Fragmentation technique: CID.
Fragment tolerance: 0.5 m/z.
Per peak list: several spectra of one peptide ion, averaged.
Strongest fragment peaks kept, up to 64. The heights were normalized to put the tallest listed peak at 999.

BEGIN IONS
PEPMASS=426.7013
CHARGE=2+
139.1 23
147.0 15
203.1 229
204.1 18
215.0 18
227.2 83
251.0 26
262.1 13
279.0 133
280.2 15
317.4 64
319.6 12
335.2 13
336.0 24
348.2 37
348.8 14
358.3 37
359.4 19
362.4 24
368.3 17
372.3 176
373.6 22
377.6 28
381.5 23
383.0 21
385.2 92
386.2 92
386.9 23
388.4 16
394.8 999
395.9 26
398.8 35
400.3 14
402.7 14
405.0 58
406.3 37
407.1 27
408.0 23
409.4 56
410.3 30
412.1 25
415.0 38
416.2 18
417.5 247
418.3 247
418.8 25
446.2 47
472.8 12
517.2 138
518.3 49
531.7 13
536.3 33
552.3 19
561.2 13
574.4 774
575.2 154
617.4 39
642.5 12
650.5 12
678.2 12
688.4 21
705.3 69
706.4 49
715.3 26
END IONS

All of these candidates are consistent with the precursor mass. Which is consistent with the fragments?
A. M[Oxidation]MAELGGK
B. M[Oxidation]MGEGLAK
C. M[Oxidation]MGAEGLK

M[Oxidation]MGAEGLK, choice C.

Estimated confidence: good
Marked peaks: {"y4": 446.2, "y5": 517.2, "y6": 574.4, "y7": 705.3, "b2": 279.0, "b3": 336.0, "b4": 407.1, "a2": 251.0, "precursor-H2O++": 417.5, "y5 M+1": 518.3}